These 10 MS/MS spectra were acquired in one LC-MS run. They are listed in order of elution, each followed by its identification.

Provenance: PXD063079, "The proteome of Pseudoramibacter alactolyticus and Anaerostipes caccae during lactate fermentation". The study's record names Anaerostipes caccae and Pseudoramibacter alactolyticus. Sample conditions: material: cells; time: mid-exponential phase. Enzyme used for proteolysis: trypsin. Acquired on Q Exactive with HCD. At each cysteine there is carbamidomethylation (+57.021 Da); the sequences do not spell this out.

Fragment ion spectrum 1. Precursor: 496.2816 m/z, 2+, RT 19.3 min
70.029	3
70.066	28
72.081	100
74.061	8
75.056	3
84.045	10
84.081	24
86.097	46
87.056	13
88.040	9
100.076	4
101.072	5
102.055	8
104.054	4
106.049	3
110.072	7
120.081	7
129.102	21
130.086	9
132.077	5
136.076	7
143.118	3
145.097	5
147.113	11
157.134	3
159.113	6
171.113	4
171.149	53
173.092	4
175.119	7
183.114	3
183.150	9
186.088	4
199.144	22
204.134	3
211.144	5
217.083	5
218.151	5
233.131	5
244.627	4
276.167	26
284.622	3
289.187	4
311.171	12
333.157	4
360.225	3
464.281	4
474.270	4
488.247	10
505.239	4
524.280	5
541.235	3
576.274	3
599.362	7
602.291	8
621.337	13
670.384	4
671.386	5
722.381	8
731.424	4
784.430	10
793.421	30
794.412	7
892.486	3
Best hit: VVATFNAAAK
Confidence in the match: 99%
PTMs: none; Observed mass: 990.549 Da
Annotated peaks:
immonium V: 72.081
immonium T: 74.061
immonium K-NH3: 84.081
immonium N: 87.056
immonium F: 120.081
y1-H2O+: 129.102
y1-NH3+: 130.086
int VA-CO: 143.118
int AT-CO: 145.097
y1+: 147.113
int VA: 171.113
a2+: 171.149
int AT: 173.092
int NA: 186.088
b2+: 199.144
y2+: 218.151
y3+: 289.187
y6++: 311.171
int FNA: 333.157
y4+: 360.225
y5+: 474.270
y6+: 621.337
y7+: 722.381
y8+: 793.421
y9+: 892.486

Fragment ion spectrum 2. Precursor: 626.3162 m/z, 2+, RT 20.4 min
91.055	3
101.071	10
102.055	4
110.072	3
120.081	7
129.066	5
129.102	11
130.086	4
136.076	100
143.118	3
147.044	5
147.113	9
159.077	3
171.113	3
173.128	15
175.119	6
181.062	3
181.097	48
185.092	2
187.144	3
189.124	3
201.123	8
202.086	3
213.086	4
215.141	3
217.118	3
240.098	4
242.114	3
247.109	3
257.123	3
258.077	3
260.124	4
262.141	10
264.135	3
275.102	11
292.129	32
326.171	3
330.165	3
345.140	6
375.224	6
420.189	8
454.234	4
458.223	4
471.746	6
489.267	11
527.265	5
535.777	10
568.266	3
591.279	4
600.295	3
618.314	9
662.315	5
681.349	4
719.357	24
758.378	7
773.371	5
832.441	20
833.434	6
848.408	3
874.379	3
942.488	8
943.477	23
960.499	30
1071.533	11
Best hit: YQQLTENIDK
Confidence in the match: 99%
PTMs: none; Observed mass: 1250.618 Da
Annotated peaks:
immonium Q: 101.071
immonium E: 102.055
y1-H2O+: 129.102
y1-NH3+: 130.086
immonium Y: 136.076
y1+: 147.113
int LT-CO: 187.144
int LT: 215.141
int QQ: 257.123
y2+: 262.141
a2+: 264.135
b2-NH3+: 275.102
b2+: 292.129
int TEN: 345.140
y3+: 375.224
b3+: 420.189
int LTEN: 458.223
y8-H2O++: 471.746
y4+: 489.267
y9-H2O++: 535.777
y5-H2O+: 600.295
y5+: 618.314
y6+: 719.357
y7+: 832.441
y8-H2O+: 942.488
y8-NH3+: 943.477
y8+: 960.499
y9-NH3+: 1071.533

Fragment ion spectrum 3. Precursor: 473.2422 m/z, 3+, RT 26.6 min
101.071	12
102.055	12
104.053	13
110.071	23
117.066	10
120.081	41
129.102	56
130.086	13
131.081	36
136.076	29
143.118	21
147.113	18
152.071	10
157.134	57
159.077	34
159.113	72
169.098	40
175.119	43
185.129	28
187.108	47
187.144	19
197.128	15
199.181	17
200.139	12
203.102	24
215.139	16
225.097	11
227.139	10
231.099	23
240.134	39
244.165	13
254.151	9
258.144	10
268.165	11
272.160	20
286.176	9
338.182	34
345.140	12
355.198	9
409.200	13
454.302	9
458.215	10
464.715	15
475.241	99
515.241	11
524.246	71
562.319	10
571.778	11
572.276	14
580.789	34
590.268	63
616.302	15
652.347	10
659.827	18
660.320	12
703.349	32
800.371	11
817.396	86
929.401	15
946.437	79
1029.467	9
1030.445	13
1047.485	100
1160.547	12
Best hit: VSALTENLDHYR
Confidence in the match: 99%
PTMs: none; Observed mass: 1416.705 Da
Annotated peaks:
immonium E: 102.055
immonium H: 110.071
int SA-CO: 131.081
immonium Y: 136.076
int AL-CO: 157.134
int SA: 159.077
a2+: 159.113
b2-H2O+: 169.098
y1+: 175.119
int AL: 185.129
b2+: 187.108
int LT-CO: 187.144
int LT-H2O: 197.128
int TE-CO: 203.102
int LT: 215.139
int TE: 231.099
b3-H2O+: 240.134
int SAL-H2O: 254.151
b3+: 258.144
int ALT-H2O: 268.165
int SAL: 272.160
int ALT: 286.176
y2+: 338.182
int TEN: 345.140
y6++: 409.200
y3-NH3+: 458.215
y7-H2O++: 464.715
y3+: 475.241
y8-H2O++: 515.241
y8++: 524.246
y9-H2O++: 571.778
y9-NH3++: 572.276
y9++: 580.789
y4+: 590.268
y10++: 616.302
y11++: 659.827
y5+: 703.349
y6-NH3+: 800.371
y6+: 817.396
y7+: 946.437
y8-H2O+: 1029.467
y8+: 1047.485

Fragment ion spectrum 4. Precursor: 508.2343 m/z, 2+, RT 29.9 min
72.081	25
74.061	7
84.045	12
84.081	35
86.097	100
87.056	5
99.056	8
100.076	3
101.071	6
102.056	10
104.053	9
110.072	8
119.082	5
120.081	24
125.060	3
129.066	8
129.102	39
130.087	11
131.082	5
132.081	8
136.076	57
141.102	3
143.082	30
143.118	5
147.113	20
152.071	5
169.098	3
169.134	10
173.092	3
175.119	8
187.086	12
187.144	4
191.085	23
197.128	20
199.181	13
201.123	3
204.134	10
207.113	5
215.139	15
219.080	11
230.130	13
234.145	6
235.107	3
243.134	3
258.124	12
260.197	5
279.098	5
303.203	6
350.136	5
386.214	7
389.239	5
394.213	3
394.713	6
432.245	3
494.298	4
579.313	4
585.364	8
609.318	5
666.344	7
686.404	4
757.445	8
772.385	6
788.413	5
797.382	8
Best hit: SMMSFEVGK
Confidence in the match: 99%
PTMs: none; Observed mass: 1014.454 Da
Annotated peaks:
immonium V: 72.081
immonium E-H2O: 84.045
immonium K-NH3: 84.081
immonium E: 102.056
immonium M: 104.053
immonium F: 120.081
y1-H2O+: 129.102
y1-NH3+: 130.087
y1+: 147.113
a2+: 191.085
y2+: 204.134
b2+: 219.080
y3+: 303.203
y4+: 432.245
y5+: 579.313
y6+: 666.344
y7+: 797.382

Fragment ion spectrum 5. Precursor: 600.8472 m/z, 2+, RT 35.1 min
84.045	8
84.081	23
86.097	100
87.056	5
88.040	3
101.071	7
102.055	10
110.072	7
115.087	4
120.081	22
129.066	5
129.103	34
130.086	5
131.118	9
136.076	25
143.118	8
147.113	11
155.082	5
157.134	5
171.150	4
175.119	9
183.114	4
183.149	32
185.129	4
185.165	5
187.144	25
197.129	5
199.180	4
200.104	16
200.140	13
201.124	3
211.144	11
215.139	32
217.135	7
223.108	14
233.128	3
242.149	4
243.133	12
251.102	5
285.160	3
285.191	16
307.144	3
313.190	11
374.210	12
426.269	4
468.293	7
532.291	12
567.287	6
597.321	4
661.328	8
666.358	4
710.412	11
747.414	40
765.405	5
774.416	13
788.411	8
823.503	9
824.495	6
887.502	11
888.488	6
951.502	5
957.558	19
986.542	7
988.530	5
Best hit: AGAIILEPIM[Oxidation]R at M+1
Confidence in the match: 90%
PTMs: oxidation on M10; Observed mass: 1199.680 Da (M+1 peak)
Annotated peaks:
immonium E-H2O: 84.045
immonium L/I: 86.097
a2+: 101.071
immonium E: 102.055
b2+: 129.066
y1+: 175.119
b3+: 200.104
int GAI: 242.149
a4+: 285.191
b4+: 313.190
b5+: 426.269
y4-CH4SO+: 468.293
y4+: 532.291
y5+: 661.328
y6+: 774.416
y7-CH4SO+: 823.503
y7+: 887.502

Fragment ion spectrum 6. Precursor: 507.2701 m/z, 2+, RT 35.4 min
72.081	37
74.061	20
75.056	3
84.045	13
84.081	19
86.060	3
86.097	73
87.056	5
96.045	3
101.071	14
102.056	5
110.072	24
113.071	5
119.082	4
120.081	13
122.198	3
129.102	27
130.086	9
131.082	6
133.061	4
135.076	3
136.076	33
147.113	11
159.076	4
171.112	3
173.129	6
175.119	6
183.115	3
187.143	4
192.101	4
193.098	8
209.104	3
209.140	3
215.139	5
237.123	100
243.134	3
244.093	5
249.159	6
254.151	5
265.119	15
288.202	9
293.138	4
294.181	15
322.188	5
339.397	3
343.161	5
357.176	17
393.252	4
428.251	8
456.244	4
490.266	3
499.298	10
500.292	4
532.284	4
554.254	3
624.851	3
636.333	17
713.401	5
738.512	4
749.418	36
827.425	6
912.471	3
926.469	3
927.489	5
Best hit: TYLENVFK
Confidence in the match: 99%
PTMs: none; Observed mass: 1012.526 Da
Annotated peaks:
immonium V: 72.081
a1+: 74.061
immonium E-H2O: 84.045
immonium K-NH3: 84.081
immonium L/I: 86.097
immonium N: 87.056
immonium E: 102.056
immonium F: 120.081
y1-H2O+: 129.102
y1-NH3+: 130.086
immonium Y: 136.076
y1+: 147.113
int LE-CO: 215.139
a2+: 237.123
int LE: 243.134
int EN: 244.093
y4++: 254.151
b2+: 265.119
y2+: 294.181
int ENV: 343.161
int LEN: 357.176
y3+: 393.252
int LENV: 456.244
y4-NH3+: 490.266
y5+: 636.333
y6+: 749.418
y7+: 912.471

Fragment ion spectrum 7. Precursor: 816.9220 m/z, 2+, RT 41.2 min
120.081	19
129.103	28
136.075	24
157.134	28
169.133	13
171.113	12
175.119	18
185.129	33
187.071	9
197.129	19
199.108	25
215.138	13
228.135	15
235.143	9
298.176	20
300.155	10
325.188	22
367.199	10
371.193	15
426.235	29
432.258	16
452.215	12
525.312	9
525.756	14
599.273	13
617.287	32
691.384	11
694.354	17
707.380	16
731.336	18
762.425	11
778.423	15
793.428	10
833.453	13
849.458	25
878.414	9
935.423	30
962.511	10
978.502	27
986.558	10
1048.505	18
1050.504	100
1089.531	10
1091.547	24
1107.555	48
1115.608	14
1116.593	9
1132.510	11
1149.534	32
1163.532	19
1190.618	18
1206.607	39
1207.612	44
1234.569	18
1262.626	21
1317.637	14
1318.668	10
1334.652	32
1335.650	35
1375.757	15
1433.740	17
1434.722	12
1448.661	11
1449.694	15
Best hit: AILTADLGFNPSNDGK
Confidence in the match: 90%
PTMs: none; Observed mass: 1631.829 Da
Annotated peaks:
immonium F: 120.081
y1-H2O+: 129.103
a2+: 157.134
b2+: 185.129
y6-H2O+: 599.273
y6+: 617.287
y7+: 731.336
y9+: 935.423
y10+: 1048.505
y11+: 1163.532
y12+: 1234.569

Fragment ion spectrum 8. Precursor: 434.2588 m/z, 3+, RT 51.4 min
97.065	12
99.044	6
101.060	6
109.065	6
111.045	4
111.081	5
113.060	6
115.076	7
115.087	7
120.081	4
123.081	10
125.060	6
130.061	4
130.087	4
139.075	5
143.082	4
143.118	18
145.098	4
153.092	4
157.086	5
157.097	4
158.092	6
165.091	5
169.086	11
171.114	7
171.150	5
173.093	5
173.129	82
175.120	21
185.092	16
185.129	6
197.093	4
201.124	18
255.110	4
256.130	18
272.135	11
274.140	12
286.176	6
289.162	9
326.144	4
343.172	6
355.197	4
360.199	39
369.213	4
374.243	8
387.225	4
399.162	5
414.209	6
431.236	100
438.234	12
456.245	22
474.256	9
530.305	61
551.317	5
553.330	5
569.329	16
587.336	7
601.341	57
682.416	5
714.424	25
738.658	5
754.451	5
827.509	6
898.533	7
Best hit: SLTTALLAVAANR
Confidence in the match: 99%
PTMs: none; Observed mass: 1299.755 Da
Annotated peaks:
int AA-CO: 115.087
int AA: 143.082
int AV-CO: 143.118
int TA-CO: 145.098
y1-NH3+: 158.092
int AV: 171.114
int TA: 173.093
a2+: 173.129
y1+: 175.120
int AL: 185.129
b2+: 201.124
int TTA-H2O: 256.130
y2-NH3+: 272.135
int TTA: 274.140
int TAL: 286.176
y2+: 289.162
y3-NH3+: 343.172
y3+: 360.199
int LTTA: 387.225
y4-NH3+: 414.209
y4+: 431.236
b5-H2O+: 456.245
b5+: 474.256
y5+: 530.305
b6-H2O+: 569.329
b6+: 587.336
y6+: 601.341
b7-H2O+: 682.416
y7+: 714.424
y8+: 827.509

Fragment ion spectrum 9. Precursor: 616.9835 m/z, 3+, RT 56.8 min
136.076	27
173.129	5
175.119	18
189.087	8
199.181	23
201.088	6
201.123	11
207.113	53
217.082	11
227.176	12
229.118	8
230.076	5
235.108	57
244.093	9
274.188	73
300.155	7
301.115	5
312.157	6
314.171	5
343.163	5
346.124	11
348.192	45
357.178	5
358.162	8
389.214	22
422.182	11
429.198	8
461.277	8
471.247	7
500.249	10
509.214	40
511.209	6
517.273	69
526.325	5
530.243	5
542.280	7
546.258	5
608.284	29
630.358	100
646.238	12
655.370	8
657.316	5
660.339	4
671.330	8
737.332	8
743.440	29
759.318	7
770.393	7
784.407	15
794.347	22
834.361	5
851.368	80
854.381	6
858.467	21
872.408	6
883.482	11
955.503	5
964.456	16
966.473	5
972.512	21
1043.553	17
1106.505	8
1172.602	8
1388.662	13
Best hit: AYLISEEANDLLQDVR
Confidence in the match: 99%
PTMs: none; Observed mass: 1847.929 Da
Annotated peaks:
immonium Y: 136.076
int IS-CO: 173.129
y1+: 175.119
int SE-CO: 189.087
int LI-CO: 199.181
int EA: 201.088
int IS: 201.123
a2+: 207.113
int SE: 217.082
int LI: 227.176
int DL: 229.118
int ND: 230.076
b2+: 235.108
int QD: 244.093
y2+: 274.188
int AND: 301.115
int NDL: 343.163
int SEE: 346.124
b3+: 348.192
int LQD: 357.178
y3+: 389.214
b4+: 461.277
y4-NH3+: 500.249
y4+: 517.273
y5+: 630.358
y6+: 743.440
y7+: 858.467
y8+: 972.512
y9+: 1043.553
b10+: 1106.505
y10+: 1172.602
y12+: 1388.662

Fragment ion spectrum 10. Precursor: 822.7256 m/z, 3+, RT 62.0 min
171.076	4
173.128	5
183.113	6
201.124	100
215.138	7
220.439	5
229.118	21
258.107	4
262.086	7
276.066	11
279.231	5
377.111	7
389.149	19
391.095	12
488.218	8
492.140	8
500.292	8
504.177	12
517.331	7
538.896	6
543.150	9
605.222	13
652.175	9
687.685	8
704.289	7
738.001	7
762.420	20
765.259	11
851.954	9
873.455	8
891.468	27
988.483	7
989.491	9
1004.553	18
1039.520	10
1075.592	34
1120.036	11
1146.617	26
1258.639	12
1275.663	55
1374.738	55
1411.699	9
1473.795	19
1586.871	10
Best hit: DICTDCDLVVEAAIENMEIKK
Confidence in the match: 99%
PTMs: only the fixed ones; Observed mass: 2465.155 Da
Annotated peaks:
a2+: 201.124
b2+: 229.118
int CT: 262.086
int DC: 276.066
int CTD: 377.111
b3+: 389.149
int DCD: 391.095
int CDLV: 488.218
int TDCD: 492.140
int DCDL: 504.177
y4+: 517.331
b5+: 605.222
y6+: 762.420
b6+: 765.259
y7-H2O+: 873.455
y7+: 891.468
y8+: 1004.553
y18++: 1039.520
y9+: 1075.592
y10+: 1146.617
y11-NH3+: 1258.639
y11+: 1275.663
y12+: 1374.738
y13+: 1473.795
y14+: 1586.871